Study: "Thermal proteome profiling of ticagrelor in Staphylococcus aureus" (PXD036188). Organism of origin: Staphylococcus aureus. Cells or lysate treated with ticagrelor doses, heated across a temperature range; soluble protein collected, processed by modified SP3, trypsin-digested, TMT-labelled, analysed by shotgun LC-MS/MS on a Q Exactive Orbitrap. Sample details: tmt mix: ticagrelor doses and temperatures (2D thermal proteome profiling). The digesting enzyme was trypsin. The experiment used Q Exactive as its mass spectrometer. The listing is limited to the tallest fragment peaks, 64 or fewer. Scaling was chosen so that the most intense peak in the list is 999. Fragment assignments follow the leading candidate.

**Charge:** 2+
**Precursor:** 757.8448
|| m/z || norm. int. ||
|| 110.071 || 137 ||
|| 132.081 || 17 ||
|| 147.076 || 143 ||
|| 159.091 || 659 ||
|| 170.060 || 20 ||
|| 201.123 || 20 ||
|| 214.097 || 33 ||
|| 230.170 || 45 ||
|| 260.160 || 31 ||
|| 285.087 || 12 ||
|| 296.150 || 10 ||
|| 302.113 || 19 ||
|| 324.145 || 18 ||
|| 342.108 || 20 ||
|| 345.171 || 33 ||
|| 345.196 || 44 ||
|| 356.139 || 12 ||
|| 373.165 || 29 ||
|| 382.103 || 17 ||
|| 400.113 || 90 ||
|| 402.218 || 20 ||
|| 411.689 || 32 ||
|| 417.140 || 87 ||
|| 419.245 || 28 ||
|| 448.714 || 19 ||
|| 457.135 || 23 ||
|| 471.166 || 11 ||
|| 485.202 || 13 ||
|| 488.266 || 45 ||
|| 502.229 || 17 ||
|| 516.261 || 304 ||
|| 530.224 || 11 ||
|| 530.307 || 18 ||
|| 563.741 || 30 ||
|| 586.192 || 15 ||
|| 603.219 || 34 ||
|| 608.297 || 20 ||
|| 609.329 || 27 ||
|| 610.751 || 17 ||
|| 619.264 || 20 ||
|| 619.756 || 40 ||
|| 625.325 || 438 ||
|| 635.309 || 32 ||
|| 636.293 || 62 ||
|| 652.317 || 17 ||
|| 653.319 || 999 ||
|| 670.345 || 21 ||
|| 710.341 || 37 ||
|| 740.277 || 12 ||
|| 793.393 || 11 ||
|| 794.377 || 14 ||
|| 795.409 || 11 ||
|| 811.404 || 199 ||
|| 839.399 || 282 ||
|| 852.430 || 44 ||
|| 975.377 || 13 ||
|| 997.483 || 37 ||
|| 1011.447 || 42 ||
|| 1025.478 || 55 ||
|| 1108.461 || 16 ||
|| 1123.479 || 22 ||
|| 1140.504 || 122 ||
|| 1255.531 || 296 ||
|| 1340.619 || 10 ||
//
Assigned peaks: 147.076 -> y1; 260.160 -> y2; 345.196 -> b1; 402.218 -> b2; 516.261 -> b3; 653.319 -> b4; 839.399 -> b5; 1025.478 -> b6; 1140.504 -> b7; 1255.531 -> b8; 635.309 -> b4-18; 636.293 -> b4-17; 411.689 -> b5-17^2; 1123.479 -> b7-17; 619.264 -> b8-18^2; 619.756 -> b8-17^2; 488.266 -> a3; 625.325 -> a4; 811.404 -> a5; 997.483 -> a6; 296.150 -> int HW-28; 302.113 -> int WD; 324.145 -> int HW; 345.171 -> int WW-28; 373.165 -> int WW; 417.140 -> int WDD; 530.224 -> int WDDI; 603.219 -> int WWDD; 110.071 -> immonium H; 159.091 -> immonium W; 230.170 -> whole tag
Ranked matches: {"(tmt)-DGNHWWDDIQ": "99%"}
Modified residues: a TMT 6/10/11-plex tag on the N-terminus | Elemental formula: C65[13C]4H92N17[15N]O21 | Calculated mass: 1513.6789 Da | Error: -2.5 ppm | Share of listed intensity explained: 86% | Bonds covered: 9 of 9 | Measured neutral mass: 1513.675 Da | Order not shown by the fragments: none